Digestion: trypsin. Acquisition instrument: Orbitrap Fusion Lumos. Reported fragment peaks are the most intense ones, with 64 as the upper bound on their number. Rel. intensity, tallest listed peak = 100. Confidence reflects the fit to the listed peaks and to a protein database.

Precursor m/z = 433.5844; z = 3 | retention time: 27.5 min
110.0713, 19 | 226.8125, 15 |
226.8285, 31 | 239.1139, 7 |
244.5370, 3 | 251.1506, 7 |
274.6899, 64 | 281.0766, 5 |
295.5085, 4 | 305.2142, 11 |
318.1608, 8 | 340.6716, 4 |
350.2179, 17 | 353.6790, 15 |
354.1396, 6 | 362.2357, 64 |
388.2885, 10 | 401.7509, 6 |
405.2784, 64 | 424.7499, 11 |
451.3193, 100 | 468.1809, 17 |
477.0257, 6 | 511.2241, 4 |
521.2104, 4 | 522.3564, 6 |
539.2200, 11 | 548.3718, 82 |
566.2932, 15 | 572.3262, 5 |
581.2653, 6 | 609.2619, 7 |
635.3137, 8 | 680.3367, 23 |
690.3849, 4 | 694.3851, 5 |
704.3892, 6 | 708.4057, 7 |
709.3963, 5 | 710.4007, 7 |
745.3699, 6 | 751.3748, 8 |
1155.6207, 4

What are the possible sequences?
1. VIHTDNAPK(+304.21)	99%

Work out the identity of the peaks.
451.3193 y1 | 548.3718 y2 | 274.6899 y2(2+) | 680.3367 b6 | 110.0713 imm. H | 350.2179 b3 | 468.1809 internal HTDN | 566.2932 b5 | 305.2142 intact tag | 751.3748 b7 | 251.1506 internal IH | 239.1139 internal HT | 354.1396 internal HTD | 340.6716 b6(2+)

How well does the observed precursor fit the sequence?
Computed m/z 433.5844, giving -0.1 ppm error.